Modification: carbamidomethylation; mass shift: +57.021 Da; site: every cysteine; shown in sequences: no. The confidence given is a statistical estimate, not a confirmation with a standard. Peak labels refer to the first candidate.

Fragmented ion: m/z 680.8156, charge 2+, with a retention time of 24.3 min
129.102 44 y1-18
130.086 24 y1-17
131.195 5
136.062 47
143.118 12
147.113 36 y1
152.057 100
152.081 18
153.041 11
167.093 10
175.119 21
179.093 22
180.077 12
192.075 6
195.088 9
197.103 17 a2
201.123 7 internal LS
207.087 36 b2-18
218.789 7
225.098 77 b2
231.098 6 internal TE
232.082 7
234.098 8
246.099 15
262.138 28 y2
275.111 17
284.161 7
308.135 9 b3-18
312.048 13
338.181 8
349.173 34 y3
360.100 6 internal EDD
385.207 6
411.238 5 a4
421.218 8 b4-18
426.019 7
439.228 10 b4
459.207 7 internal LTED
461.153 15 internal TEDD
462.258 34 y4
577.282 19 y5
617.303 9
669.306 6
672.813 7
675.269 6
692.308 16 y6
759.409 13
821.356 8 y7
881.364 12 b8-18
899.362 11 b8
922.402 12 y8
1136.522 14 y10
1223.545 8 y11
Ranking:
1. HSTLTEDDLSDK (0.99)
Mods: none
Calculated monoisotopic mass: 1359.6154 Da
Error: +0.9 ppm
Intensity explained: 55%
Taxon: Proteus mirabilis
Precursor neutral mass: 1359.617 Da
Specificity: one end was not made by the enzyme

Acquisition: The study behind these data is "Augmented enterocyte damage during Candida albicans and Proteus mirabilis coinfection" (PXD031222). Organisms in this study: Candida albicans and Proteus mirabilis HI4320. Conditions of this sample: strain: HI4320; medium: KBM cell culture medium; treatment: none (unconditioned medium); time: 5 h. Digest: trypsin. Which instrument? Q Exactive HF.